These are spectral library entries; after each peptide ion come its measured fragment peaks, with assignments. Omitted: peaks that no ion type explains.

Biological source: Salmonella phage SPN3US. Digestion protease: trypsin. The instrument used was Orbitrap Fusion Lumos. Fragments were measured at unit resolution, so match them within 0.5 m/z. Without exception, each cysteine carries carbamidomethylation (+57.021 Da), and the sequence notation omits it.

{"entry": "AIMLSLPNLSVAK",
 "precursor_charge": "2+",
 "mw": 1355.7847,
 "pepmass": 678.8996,
 "mzs": [104.24, 147.27, 157.25, 185.31, 316.32, 401.40, 404.36, 412.31, 429.38, 498.41, 516.36, 517.43, 611.42, 631.44, 710.44, 711.50, 726.47, 728.50, 729.49, 841.57, 928.58, 929.62, 1041.66, 1042.63, 1172.67],
 "intensities": [16.0, 5.0, 55.8, 56.0, 37.7, 3.9, 12.5, 9.3, 5.6, 13.9, 6.7, 6.5, 3.8, 4.4, 4.0, 4.9, 3.4, 100.0, 11.5, 21.0, 66.5, 8.5, 25.7, 4.8, 15.1],
 "assignment": ["Imm-M", "y1", "a2", "b2", "b3 or y6 2+", "a4", "y4", "b4-NH3 or y8-H2O 2+", "b4", "b5-H2O", "b5", "y5", "b6-H2O", "y6", "y7-H2O", "y7-NH3", "b7", "y7", "y7 iso1", "y8", "y9", "y9 iso1", "y10", "y10 iso1", "y11"]}
Conf.: 0.99

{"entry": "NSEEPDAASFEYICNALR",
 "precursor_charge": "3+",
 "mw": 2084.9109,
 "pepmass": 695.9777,
 "mzs": [120.17, 136.14, 157.16, 175.17, 288.19, 359.24, 460.19, 473.30, 474.28, 633.32, 634.32, 743.27, 746.40, 747.38, 797.25, 814.35, 878.48, 883.38, 884.31, 909.44, 910.46, 1038.48, 1039.46],
 "intensities": [81.0, 73.3, 12.0, 33.3, 28.9, 15.8, 22.2, 31.6, 11.6, 100.0, 39.8, 10.9, 59.7, 30.8, 9.4, 12.3, 32.2, 15.7, 10.5, 66.8, 40.1, 28.9, 19.1],
 "assignment": ["Imm-F", "Imm-Y", "y1-H2O", "y1", "y2", "y3", "b4", "y4", "y4 iso1", "y5", "y5 iso1", "b7", "y6", "y6 iso1", "b8-NH3", "b8", "y15 2+", "b9-H2O", "b9-H2O iso1", "y7", "y7 iso1", "y8", "y8 iso1"]}
Conf.: 0.99

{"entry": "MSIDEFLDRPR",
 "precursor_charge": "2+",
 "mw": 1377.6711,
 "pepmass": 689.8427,
 "mzs": [120.19, 157.16, 175.20, 191.21, 201.23, 219.20, 254.28, 272.25, 314.28, 402.28, 411.30, 428.42, 429.43, 447.31, 448.22, 466.88, 524.41, 526.37, 581.01, 624.41, 680.86],
 "intensities": [43.4, 35.3, 100.0, 17.5, 34.1, 27.1, 16.7, 42.6, 24.7, 35.9, 20.9, 81.0, 16.1, 76.5, 16.7, 94.8, 16.6, 22.2, 24.1, 21.3, 48.9],
 "assignment": ["Imm-F", "y1-H2O", "y1", "a2", "b2-H2O", "b2", "y2-H2O", "y2", "b3-H2O", "y6 2+", "y3-NH3", "y3", "y3 iso1", "b4", "b4 iso1", "y7 2+", "y8 2+", "y4-NH3", "y9 2+", "y10 2+", "precursor-H2O 2+"]}
Conf.: 0.99

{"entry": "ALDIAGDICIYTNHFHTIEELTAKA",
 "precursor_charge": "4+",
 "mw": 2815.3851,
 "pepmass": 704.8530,
 "mzs": [120.17, 136.07, 157.05, 185.12, 201.20, 218.29, 300.20, 390.26, 413.15, 484.29, 632.30, 656.38, 806.41, 887.93, 944.47, 1024.45, 1081.12, 1112.55, 1202.66],
 "intensities": [19.8, 15.6, 100.0, 57.8, 85.7, 16.5, 77.2, 10.5, 23.3, 14.8, 10.2, 10.9, 15.3, 22.3, 16.1, 27.6, 20.8, 10.3, 12.7],
 "assignment": ["Imm-F", "Imm-Y", "a2", "b2", "y2-NH3", "y2", "b3", "y4", "b4", "b5", "y6", "b7", "y14 2+", "y15 2+", "y16 2+", "y17 2+ or b10-H2O", "y18 2+", "y10", "y21 2+"]}
Conf.: 0.99

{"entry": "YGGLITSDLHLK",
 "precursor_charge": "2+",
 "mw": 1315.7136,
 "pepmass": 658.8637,
 "mzs": [110.17, 147.26, 221.15, 260.25, 278.16, 363.25, 391.24, 397.26, 476.26, 510.53, 712.34, 813.47, 902.44, 926.51],
 "intensities": [19.5, 19.5, 28.3, 10.0, 100.0, 59.6, 36.9, 19.0, 17.8, 24.9, 18.5, 56.4, 12.9, 29.6],
 "assignment": ["Imm-H", "y1", "b2", "y2", "b3", "a4", "b4", "y3", "a5", "y4", "y6", "y7", "b9-H2O", "y8"]}
Conf.: 0.99

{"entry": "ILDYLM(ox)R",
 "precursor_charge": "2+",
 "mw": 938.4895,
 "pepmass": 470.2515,
 "mzs": [136.04, 175.17, 199.20, 227.23, 322.29, 324.28, 342.22, 435.31, 598.38, 695.40, 713.37, 714.35, 808.48, 826.48],
 "intensities": [5.4, 11.3, 100.0, 24.7, 5.6, 4.7, 12.0, 12.3, 29.8, 6.4, 89.9, 6.9, 3.3, 33.4],
 "assignment": ["Imm-Y", "y1", "a2", "b2", "y2", "b3-H2O", "b3", "y3", "y4", "y5-H2O", "y5", "y5 iso1", "y6-H2O", "y6"]}
Conf.: 0.99